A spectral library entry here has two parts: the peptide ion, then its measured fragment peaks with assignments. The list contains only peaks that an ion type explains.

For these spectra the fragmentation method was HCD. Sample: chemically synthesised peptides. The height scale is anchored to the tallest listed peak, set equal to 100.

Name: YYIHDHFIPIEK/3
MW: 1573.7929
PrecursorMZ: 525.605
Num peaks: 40
110.071 3 imm. H
120.081 11 imm. F
129.103 10 y1-H2O
130.087 6 y1-NH3
136.076 69 imm. Y
147.113 15 y1
183.149 5 internal IP-CO
211.144 5 internal IP
233.166 3 internal FI-CO
243.650 5 y4 2+
251.150 6 internal IH
253.092 4 internal HD
258.145 8 y2-H2O
261.160 3 internal FI
276.156 9 y2
299.139 59 a2
327.134 22 b2
340.186 11 internal PIE
366.176 3 internal IHD
415.185 8 b6 2+
442.254 5 y7 2+
471.252 3 y11 3+
486.292 57 y4
488.720 19 b7 2+
499.770 6 y8 2+
519.603 7 prec-H2O 3+
519.933 17 prec-NH3 3+
545.261 14 b8 2+
568.299 41 y9 2+
593.790 5 b9 2+
599.378 11 y5
615.838 5 y10-H2O 2+
624.841 100 y10 2+
706.373 60 y11 2+
746.447 8 y6
829.362 8 b6
883.506 6 y7
976.434 7 b7
998.527 8 y8
1089.517 8 b8
Match confidence: 99%